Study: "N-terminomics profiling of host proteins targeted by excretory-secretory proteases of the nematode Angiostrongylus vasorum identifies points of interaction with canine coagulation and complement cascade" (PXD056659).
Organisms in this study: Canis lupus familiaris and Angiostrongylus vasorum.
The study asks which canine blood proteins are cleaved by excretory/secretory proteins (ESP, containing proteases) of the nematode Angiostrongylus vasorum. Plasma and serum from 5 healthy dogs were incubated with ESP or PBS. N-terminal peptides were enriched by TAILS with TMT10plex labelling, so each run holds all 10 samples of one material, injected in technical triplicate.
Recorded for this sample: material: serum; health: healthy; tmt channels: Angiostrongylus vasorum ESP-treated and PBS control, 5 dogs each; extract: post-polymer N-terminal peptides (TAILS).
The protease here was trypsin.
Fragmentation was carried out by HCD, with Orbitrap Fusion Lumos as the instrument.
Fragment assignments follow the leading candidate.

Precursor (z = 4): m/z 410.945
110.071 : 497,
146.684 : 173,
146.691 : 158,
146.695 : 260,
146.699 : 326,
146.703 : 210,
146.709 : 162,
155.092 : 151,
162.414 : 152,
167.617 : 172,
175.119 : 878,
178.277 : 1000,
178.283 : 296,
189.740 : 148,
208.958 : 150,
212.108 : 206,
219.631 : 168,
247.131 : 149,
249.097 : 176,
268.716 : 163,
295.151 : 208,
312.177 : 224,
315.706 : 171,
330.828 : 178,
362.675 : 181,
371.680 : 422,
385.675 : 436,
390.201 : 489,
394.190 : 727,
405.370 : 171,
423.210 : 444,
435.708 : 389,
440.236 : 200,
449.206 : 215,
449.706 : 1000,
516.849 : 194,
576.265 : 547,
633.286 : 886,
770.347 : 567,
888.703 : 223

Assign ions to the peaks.
175.119 is y1 +R; 312.177 is y2 +H; 440.236 is y3 +Q; 390.201 is b1 +(tmt)-C(cam); 576.265 is b3 +AD; 633.286 is b4 +G; 770.347 is b5 +H; 385.675 is b5^2; 449.706 is b6^2 +Q; 295.151 is y2-17; 423.210 is y3-17; 212.108 is y3-17^2; 110.071 is imm. H

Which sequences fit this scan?
1. (tmt)-C(cam)ADGHQMATQHR (0.99)

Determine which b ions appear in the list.
b1, b3, b4, b5 and b6.